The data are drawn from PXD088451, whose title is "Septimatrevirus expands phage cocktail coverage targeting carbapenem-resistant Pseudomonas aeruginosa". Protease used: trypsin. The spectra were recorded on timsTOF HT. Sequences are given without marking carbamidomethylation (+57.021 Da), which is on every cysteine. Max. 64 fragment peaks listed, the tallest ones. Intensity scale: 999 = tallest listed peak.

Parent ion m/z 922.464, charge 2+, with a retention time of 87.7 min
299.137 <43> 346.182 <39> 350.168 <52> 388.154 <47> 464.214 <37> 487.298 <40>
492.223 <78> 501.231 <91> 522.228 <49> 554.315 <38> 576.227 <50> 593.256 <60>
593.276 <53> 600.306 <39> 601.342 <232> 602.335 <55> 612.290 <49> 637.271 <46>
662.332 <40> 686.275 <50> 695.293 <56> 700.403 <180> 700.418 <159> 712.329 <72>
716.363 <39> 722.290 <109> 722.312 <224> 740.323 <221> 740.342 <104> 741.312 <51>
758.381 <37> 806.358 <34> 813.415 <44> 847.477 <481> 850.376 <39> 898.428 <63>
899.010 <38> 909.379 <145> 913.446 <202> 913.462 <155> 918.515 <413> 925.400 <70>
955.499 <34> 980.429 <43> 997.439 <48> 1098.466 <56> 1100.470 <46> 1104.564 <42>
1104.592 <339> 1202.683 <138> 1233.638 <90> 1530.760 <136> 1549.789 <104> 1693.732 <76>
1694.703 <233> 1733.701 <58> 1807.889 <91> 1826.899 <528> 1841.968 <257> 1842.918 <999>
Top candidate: FFTNTEWAFVNAAVAR
Est. probability: 99%
Runners-up: none
Modifications: none
Formula: C87H122N22O23
Matched intensity: 36%
Observed mass: 1842.913 Da
Order not fixed by the main ion series: F1-T5, A12-R16
Matched peaks: 847.477 -> y8 | 918.515 -> y9 | 1104.592 -> y10 | 601.342 -> y6 | 722.312 -> b6-H2O | 740.323 -> b6 | 700.403 -> y7 | 909.379 -> b7-NH3 | 1233.638 -> y11 | 492.223 -> b4-H2O | 712.329 -> a6 | 593.276 -> b5-H2O | 997.439 -> b8 | 487.298 -> y5 | 464.214 -> FTNT internal